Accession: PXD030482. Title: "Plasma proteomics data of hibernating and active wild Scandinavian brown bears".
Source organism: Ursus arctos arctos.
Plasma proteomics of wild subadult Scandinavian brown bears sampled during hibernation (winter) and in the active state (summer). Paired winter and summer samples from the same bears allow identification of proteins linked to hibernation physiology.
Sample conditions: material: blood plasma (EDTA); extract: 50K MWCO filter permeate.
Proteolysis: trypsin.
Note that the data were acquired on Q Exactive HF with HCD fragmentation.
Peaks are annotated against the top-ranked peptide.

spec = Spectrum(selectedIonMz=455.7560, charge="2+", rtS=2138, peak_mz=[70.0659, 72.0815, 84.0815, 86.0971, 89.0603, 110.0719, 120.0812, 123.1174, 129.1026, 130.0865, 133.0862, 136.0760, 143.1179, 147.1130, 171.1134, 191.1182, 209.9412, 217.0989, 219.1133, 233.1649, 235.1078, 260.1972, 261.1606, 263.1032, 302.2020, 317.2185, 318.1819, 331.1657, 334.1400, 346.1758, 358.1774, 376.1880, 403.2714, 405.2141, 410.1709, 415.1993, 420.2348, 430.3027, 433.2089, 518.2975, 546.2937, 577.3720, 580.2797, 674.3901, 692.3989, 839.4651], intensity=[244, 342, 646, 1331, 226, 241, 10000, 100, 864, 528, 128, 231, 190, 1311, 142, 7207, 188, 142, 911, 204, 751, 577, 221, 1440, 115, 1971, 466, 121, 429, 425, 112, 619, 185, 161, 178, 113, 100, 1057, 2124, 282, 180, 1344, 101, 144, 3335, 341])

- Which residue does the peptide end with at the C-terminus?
  Lysine, K.

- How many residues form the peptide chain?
  The peptide has 8 residues.

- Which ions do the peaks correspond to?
  * 120.0812 = immonium F
* 191.1182 = a2
* 692.3989 = y6
* 433.2089 = DFLG internal
* 317.2185 = y3
* 263.1032 = FD internal
* 577.3720 = y5
* 86.0971 = immonium L/I
* 147.1130 = y1
* 430.3027 = y4
* 219.1133 = b2
* 129.1026 = y1-H2O
* 235.1078 = FD-CO internal
* 84.0815 = immonium K-NH3
* 376.1880 = DFL internal
* 260.1972 = y2
* 130.0865 = y1-NH3
* 318.1819 = FLG internal
* 334.1400 = b3
* 839.4651 = y7
* 261.1606 = FL internal
* 233.1649 = FL-CO internal
* 143.1179 = LG-CO internal
* 410.1709 = FDF internal
* 674.3901 = y6-H2O
* 171.1134 = LG internal
* 420.2348 = y7 2+

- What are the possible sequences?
  AFDFLGIK
Confidence in the match: near certain
Other candidates: none close

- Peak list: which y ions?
  y1, y2, y3, y4, y5, y6 and y7.

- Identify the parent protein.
  Complement component C9 (C9, A0A384C7Q7, Ursus maritimus), residues 561 to 568.